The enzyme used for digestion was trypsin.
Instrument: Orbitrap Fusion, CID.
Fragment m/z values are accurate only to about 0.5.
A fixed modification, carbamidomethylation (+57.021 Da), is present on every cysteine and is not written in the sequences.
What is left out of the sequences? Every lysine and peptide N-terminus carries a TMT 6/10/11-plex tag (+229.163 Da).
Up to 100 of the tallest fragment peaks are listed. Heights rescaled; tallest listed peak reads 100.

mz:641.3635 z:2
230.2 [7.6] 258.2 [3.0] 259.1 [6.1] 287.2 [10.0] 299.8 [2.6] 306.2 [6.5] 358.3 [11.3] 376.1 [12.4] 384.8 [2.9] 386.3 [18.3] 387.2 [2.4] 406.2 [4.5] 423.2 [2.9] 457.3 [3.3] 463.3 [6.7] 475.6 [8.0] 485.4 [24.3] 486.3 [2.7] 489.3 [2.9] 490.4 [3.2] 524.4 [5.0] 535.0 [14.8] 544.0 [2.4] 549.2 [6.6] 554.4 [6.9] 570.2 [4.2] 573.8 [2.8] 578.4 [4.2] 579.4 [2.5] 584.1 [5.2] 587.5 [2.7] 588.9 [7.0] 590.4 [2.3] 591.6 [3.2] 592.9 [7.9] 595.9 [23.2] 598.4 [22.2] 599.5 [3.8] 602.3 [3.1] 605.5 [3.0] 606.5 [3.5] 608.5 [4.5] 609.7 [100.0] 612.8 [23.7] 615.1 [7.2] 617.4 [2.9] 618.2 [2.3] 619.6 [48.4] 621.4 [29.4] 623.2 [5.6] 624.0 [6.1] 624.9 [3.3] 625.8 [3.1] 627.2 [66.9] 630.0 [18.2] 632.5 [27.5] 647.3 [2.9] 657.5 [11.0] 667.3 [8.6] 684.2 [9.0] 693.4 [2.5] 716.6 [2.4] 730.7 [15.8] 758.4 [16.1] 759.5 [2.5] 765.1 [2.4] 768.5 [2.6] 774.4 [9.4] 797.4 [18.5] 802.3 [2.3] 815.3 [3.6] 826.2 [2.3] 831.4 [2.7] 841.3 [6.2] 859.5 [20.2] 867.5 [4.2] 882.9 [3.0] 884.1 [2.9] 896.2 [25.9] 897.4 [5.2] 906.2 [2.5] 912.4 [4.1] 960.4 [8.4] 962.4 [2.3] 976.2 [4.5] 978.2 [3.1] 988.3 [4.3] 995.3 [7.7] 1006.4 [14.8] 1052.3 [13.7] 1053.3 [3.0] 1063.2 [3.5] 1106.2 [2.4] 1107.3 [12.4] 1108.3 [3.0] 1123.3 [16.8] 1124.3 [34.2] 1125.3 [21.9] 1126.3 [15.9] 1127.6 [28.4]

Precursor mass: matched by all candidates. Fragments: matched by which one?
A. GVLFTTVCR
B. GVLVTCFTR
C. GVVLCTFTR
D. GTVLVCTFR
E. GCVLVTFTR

Option C: GVVLCTFTR. How many b and y ions does each candidate match? 6 for A, 10 for B, 14 for C, 6 for D and 9 for E.

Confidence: confident
Peak assignments: prec-H2O++ 632.5; b3 485.4; b4 598.4; b6 859.5; y6 797.4; b2 386.3; b5 758.4; a2 358.3; b1 287.2; y5 684.2; y5-NH3 667.3; y4 524.4; y3-NH3 406.2; b4 iso1 599.5; a3 457.3; y2-H2O 258.2; y3 423.2; b3 iso1 486.3; b5 iso1 759.5; b2 iso1 387.2